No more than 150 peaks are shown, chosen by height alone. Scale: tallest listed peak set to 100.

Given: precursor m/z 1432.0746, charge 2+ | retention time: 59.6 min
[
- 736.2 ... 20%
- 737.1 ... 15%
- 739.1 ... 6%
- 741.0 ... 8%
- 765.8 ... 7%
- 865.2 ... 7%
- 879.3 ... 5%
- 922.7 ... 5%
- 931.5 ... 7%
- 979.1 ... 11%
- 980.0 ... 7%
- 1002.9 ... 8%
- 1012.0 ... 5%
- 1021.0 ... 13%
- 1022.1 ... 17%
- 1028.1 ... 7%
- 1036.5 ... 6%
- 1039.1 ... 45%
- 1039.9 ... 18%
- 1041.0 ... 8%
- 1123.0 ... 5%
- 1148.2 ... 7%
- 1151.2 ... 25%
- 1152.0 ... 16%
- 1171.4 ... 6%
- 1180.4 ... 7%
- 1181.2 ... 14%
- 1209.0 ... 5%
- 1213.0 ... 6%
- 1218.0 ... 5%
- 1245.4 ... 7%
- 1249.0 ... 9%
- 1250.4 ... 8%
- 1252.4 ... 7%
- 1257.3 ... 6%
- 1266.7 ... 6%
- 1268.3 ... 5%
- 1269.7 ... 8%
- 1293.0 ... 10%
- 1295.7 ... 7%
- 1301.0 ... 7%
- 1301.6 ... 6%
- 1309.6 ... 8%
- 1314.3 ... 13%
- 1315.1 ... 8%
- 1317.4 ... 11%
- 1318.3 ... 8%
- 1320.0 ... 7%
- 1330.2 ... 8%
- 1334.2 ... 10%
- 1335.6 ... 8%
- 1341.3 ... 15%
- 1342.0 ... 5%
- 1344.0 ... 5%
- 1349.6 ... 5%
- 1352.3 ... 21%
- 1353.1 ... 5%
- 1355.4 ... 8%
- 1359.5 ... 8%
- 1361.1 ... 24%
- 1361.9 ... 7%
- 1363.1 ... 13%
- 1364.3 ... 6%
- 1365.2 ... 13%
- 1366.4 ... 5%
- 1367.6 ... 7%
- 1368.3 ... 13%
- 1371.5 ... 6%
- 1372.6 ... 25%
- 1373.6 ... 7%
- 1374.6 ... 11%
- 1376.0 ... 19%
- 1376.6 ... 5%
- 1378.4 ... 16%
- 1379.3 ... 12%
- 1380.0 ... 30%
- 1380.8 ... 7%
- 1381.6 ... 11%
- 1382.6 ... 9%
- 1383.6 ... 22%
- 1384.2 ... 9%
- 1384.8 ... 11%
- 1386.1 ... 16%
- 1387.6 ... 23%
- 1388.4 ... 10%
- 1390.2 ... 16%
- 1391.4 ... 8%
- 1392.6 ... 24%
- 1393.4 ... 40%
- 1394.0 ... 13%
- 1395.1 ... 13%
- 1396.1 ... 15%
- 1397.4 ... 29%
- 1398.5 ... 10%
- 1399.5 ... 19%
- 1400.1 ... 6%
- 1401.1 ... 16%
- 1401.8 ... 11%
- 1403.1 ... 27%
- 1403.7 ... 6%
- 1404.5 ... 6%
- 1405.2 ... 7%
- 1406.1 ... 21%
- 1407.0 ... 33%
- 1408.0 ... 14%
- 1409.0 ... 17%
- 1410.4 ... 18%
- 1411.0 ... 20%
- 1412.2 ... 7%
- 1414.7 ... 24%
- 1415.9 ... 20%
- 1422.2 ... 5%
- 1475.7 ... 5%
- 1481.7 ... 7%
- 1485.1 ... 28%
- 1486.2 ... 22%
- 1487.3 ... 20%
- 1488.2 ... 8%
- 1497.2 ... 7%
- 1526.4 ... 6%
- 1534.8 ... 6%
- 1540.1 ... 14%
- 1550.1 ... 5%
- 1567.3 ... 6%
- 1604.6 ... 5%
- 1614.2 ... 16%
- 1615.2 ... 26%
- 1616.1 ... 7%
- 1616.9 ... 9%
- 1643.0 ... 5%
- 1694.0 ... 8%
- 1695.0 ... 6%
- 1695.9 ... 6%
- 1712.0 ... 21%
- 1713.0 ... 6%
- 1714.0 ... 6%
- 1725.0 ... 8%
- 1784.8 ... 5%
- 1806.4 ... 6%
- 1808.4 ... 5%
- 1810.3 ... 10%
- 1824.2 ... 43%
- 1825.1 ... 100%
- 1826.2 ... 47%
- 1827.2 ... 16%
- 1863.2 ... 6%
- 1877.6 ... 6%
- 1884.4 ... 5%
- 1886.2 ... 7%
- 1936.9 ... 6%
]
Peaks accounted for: 736.2 -> y6 | 865.2 -> y7 +E | 979.1 -> y8 +N | 1151.2 -> y10 +GD | 1314.3 -> y11 +Y | 1374.6 -> y25^2 | 1039.1 -> b10 | 1378.4 -> b13 +PLE | 1410.4 -> y12-H2O | 1021.0 -> b10-H2O | 980.0 -> y8 iso1 | 1039.9 -> b10 iso1 | 1152.0 -> y10 iso1 | 1315.1 -> y11 iso1 | 1379.3 -> b13 iso1
Ranked matches:
- DDTGDFDSGEPLEGNYGDNEPDDYVK (prob. 0.90)
Mods: none
Chemical formula: C120H167N29O53
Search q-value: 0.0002
Observed mass: 2862.135 Da
Order not fixed by the main ion series: D2-E10, P11-E13, G14-N15, G17-D18, P21-K26

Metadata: Enzyme used for proteolysis: trypsin. Fragmentation = CID. Fragments were measured at unit resolution, so match them within 0.5 m/z.